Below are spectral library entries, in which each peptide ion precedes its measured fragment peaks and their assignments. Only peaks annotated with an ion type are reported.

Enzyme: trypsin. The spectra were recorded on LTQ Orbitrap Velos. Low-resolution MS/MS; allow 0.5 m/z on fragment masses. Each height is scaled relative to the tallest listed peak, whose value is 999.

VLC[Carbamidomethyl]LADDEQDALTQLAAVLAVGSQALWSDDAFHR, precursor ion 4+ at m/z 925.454
picco 557.4: 68 b5
picco 615.8: 74 b11++
picco 717.1: 335 y12++
picco 745.6: 717 y13++
picco 795.1: 703 y14++
picco 830.6: 999 y15++
picco 887.2: 568 y16++
picco 905.7: 68 b17-H2O++
picco 936.4: 74 y17++
picco 964.2: 500 b18++
picco 972.3: 456 y18++
picco 1007.8: 876 y19++
picco 1020.8: 284 b19++
picco 1033.6: 99 y8
picco 1056.4: 343 b20++
picco 1064.3: 294 y20++
picco 1105.4: 98 b21++
picco 1128.5: 154 y9-H2O or y21++
picco 1159.5: 81 b10
picco 1179.0: 242 y22++
picco 1230.7: 133 b11
picco 1231.6: 102 b11 13C
picco 1343.6: 144 b12
picco 1344.6: 127 b12 13C
Assignment confidence: 0.99

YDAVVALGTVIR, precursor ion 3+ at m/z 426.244
picco 251.1: 152 a2
picco 273.1: 98 y5++
picco 279.0: 520 b2
picco 288.2: 162 y2
picco 310.3: 129 b6++
picco 350.1: 142 b3
picco 366.7: 395 b7++
picco 369.3: 74 y3-H2O
picco 387.3: 98 y3
picco 395.2: 220 b8++
picco 449.2: 153 b4
picco 486.4: 130 b10-H2O++
picco 488.3: 130 y4
picco 490.9: 716 y10-H2O++
picco 495.2: 113 b10++
picco 527.3: 999 y5-H2O
picco 528.4: 209 y5-H2O 13C
picco 545.3: 245 y5
picco 548.3: 319 b5
picco 619.3: 581 b6
picco 620.3: 132 b6 13C
picco 810.5: 74 y8-H2O
Assignment confidence: 0.99